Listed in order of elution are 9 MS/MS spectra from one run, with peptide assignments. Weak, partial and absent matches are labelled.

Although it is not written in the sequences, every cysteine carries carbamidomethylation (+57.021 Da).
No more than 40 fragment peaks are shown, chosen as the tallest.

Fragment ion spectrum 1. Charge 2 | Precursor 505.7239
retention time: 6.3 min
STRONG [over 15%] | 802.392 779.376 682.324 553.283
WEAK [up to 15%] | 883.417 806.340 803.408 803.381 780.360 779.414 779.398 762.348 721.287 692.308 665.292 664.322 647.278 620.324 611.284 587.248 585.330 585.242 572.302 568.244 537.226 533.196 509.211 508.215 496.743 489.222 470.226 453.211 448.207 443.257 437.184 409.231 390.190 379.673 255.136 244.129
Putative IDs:
1. ACPESGHPR, probability 0.99
Molecular formula: C40H63N15O14S | Calculated mass: 1009.4400 Da | Precursor mass error: -6.6 ppm | Bond coverage: 4 of 8 | Protein: SID1 transmembrane family member 2 (SIDT2, Q8NBJ9) | Position in protein: 334-342
Fragment assignments:
779.376 y7
553.283 y5
682.324 y6
664.322 y6-H2O
762.348 y7-NH3
665.292 y6-NH3
390.190 y7++
409.231 y3
508.215 int PESGH

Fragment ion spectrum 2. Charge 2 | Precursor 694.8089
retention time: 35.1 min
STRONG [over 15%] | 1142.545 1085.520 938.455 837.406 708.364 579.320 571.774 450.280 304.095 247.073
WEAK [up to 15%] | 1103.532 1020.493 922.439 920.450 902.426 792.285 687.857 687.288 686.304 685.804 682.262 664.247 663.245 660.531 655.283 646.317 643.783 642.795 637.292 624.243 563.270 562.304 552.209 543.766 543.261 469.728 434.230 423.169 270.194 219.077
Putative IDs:
1. DMGFTEEEFKR, probability 0.99
Molecular formula: C60H89N15O21S | Calculated mass: 1387.6078 Da | Precursor mass error: -3.3 ppm | Bond coverage: 8 of 10 | Protein: Adenosine deaminase (ADA, P00813) | Position in protein: 314-324
Fragment assignments:
938.455 y7
708.364 y5
571.774 y9++
837.406 y6
1142.545 y9
1085.520 y8
579.320 y4
304.095 b3
247.073 b2
450.280 y3
637.292 y10++
686.304 p-H2O++ isotope
219.077 a2
920.450 y7-H2O
543.766 y8++ isotope
663.245 b6-H2O
685.804 p-H2O++
552.209 b5
543.261 y8++
792.285 b7-H2O
469.728 y7++

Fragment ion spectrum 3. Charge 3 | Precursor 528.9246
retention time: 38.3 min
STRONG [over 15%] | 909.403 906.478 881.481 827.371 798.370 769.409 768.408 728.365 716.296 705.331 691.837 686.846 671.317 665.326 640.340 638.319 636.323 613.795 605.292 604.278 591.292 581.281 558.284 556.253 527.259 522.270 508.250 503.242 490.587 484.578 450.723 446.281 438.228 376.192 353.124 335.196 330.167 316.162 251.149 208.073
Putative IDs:
1. DPTLDHHWHLWK, probability 0.99
Molecular formula: C75H101N21O18 | Calculated mass: 1583.7633 Da | Precursor mass error: -7.2 ppm | Bond coverage: 7 of 11 | Protein: Cathepsin S (CTSS, P25774) | Position in protein: 21-32
Fragment assignments:
686.846 y10++
769.409 y5
636.323 y9++
490.587 y11+++
446.281 y3
522.270 y7++
906.478 y6
316.162 y2-NH3
330.167 int TLD
Probably mixed in: FLHEIQLNCAVNK (3+), giving b4 527.259, y5 591.292, b5 640.340, y6 705.331, b6 768.408, b7 881.481

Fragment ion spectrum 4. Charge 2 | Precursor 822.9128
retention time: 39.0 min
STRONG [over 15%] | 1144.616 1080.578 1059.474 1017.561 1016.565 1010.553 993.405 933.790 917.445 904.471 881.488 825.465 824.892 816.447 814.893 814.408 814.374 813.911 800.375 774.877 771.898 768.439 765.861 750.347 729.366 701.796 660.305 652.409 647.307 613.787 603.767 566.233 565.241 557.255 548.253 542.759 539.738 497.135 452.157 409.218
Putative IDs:
1. YCQIAQNDPGPILR, probability 0.90
Molecular formula: C71H113N21O22S | Calculated mass: 1643.8090 Da | Precursor mass error: +1.3 ppm | Bond coverage: 4 of 13 | Protein: TPR and ankyrin repeat-containing protein 1 (TRANK1, O15050) | Position in protein: 2082-2095
Fragment assignments:
652.409 y6
1080.578 y10
452.157 b3
881.488 y8
813.911 p-H2O++
565.241 b4
993.405 b8

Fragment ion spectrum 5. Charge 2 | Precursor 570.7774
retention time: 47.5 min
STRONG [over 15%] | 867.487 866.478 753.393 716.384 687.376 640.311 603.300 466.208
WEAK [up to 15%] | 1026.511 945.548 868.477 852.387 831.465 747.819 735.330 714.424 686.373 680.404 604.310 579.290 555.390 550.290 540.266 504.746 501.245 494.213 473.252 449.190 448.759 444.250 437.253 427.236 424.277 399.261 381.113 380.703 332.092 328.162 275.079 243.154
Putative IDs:
1. GGCILCGYLK, probability 0.90
Molecular formula: C49H81N13O14S2 | Calculated mass: 1139.5467 Da | Precursor mass error: -5.7 ppm | Bond coverage: 4 of 9 | Protein: Sodium/glucose cotransporter 1 (SLC5A1, P13866) | Position in protein: 312-321
Fragment assignments:
753.393 y6
640.311 y5
867.487 y7 isotope
866.478 y7
473.252 a5
1026.511 y8
501.245 b5
275.079 b3

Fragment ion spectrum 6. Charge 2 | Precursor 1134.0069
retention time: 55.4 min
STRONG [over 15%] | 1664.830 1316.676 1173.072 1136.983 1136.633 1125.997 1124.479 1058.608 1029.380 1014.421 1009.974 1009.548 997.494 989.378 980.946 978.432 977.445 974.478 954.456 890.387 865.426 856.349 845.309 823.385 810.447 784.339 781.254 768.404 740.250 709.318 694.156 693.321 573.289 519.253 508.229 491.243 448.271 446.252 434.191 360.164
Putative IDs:
1. LDYVSMM[Oxidation]CNEQAYSLAVEK, probability 0.50
2. LDYVSM[Oxidation]MCNEQAYSLAVEK, probability 0.10
Fragment assignments for the leading candidate:
491.243 b4
446.252 y4
709.318 b6
856.349 b7

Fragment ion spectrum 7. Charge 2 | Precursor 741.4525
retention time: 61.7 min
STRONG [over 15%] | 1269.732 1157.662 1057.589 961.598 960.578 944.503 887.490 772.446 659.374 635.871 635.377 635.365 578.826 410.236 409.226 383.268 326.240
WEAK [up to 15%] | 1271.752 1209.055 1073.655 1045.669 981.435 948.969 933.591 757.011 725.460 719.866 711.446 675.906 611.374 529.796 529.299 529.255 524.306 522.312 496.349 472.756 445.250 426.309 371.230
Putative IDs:
1. LVLVLGDLHIPHR, probability 0.99
Molecular formula: C69H116N20O16 | Calculated mass: 1480.8878 Da | Precursor mass error: +1.8 ppm | Bond coverage: 9 of 12 | Protein: Vacuolar protein sorting-associated protein 29 (VPS29, Q9UBQ0) | Position in protein: 2-14
Fragment assignments:
944.503 y8
326.240 b3
1057.589 y9
409.226 y3
960.578 b9
659.374 y5
1269.732 y11
772.446 y6
635.377 y11++
578.826 y10++
887.490 y7
522.312 y4
472.756 y8++
675.906 y12-H2O++
1045.669 a10
1073.655 b10
529.299 y9++

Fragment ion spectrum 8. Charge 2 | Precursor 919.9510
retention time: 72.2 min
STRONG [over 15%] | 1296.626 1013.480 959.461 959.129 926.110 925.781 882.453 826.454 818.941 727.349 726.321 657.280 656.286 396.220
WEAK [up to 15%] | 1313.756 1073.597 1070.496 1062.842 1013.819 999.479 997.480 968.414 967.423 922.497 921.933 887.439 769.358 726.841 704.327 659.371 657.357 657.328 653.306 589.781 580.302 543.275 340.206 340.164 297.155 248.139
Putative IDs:
1. NLSVEAEVDLLSYCAR, probability 0.90
Molecular formula: C78H127N21O28S | Calculated mass: 1837.8880 Da | Precursor mass error: -0.3 ppm | Bond coverage: 5 of 15 | Protein: Inactive ubiquitin thioesterase OTULINL (OTULINL, Q9NUU6) | Position in protein: 87-102
Fragment assignments:
726.321 b7-NH3
1296.626 y11
882.453 y7
656.286 y5
396.220 b4-H2O
997.480 y8
543.275 b5
297.155 b3-H2O
769.358 y6
704.327 y12-H2O++

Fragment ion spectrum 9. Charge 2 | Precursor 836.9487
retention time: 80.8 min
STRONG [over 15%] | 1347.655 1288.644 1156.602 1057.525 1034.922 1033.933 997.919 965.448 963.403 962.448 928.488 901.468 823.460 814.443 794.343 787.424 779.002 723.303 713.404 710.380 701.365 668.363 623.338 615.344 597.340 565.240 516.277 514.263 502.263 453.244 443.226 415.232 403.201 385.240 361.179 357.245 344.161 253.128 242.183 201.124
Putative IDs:
1. ISQVTDKEAACLPLK, probability 0.90
Molecular formula: C72H125N19O24S | Calculated mass: 1671.8866 Da | Precursor mass error: -2.2 ppm | Bond coverage: 4 of 14 | Protein: SUMO-specific isopeptidase USPL1 (USPL1, Q5W0Q7) | Position in protein: 501-515
Fragment assignments:
901.468 b8
357.245 y3
623.338 y11++
201.124 b2

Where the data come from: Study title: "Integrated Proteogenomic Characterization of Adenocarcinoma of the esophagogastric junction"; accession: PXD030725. Species of origin: Homo sapiens. Recorded for this sample: material: esophagogastric junction tissue. Enzyme: trypsin. Instrument of acquisition: autoflex.